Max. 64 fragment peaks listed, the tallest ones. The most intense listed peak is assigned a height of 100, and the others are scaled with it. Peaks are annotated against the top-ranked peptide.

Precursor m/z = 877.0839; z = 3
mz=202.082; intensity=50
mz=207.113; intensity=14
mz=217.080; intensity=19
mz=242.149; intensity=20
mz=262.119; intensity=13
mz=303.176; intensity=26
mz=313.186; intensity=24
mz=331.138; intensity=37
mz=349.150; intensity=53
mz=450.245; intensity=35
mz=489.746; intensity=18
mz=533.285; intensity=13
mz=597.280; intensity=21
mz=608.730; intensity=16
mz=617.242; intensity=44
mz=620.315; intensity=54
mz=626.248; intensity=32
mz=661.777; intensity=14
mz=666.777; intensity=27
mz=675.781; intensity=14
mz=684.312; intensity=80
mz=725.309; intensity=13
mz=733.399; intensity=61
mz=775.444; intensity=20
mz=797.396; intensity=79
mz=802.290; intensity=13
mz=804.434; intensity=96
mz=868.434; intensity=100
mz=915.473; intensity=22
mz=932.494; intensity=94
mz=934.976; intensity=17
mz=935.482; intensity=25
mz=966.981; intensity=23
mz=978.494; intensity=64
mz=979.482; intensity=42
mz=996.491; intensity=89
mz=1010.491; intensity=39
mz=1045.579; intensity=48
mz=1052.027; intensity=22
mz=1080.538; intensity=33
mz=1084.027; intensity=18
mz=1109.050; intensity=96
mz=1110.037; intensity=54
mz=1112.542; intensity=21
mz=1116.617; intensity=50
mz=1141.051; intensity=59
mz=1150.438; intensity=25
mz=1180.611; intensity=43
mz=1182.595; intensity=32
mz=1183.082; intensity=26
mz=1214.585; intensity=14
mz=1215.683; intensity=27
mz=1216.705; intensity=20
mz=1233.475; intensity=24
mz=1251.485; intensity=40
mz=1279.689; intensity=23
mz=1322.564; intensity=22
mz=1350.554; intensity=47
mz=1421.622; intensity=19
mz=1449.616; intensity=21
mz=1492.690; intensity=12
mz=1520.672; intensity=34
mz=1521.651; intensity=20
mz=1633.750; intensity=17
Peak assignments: y3 (303.18); y4 (450.25); y5 (597.28); y6 (684.31); y7 (797.40); y8 (868.43); y9 (996.49); y11 (1180.61); y12 (1279.69); y18++ (966.98); y19++ (1010.49); y20++ (1084.03); y21++ (1112.54); y22++ (1141.05); y23++ (1214.59); b2 (202.08); b3 (349.15); b11 (1150.44); b12 (1251.49); b13 (1350.55); b14 (1449.62); b15 (1520.67); b16 (1633.75); y5-CH4SO (533.29); y6-CH4SO (620.32); y7-CH4SO (733.40); y8-CH4SO (804.43); y9-CH4SO (932.49); y9-H2O++ (489.75); y10-CH4SO (1045.58); y11-CH4SO (1116.62); y12-CH4SO (1215.68); y18-CH4SO++ (934.98); y19-CH4SO++ (978.49); y20-CH4SO++ (1052.03); y21-CH4SO++ (1080.54); y22-CH4SO++ (1109.05); b3-H2O (331.14); b12-H2O (1233.48); a13 (1322.56); a14 (1421.62); internal-LQ (242.15); internal-FGG (262.12); internal-ALQ (313.19); y18-CH4SO++ isotope (935.48)
Rank 1: NSFGGFSSTQDTVVALQALSM(ox)FGAR and a sodium ion in place of a proton (+21.982 Da), position not fixed by the fragments - 90%
Protein match: Uncharacterized protein (DPMN_108189, A0A9D4QKP6); Residues: 606-630; Neutral mass: 2628.230 Da

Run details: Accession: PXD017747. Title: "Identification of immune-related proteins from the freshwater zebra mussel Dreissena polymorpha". The biological material was derived from Dreissena polymorpha. Enzyme: trypsin. For these measurements the instrument was Q Exactive HF.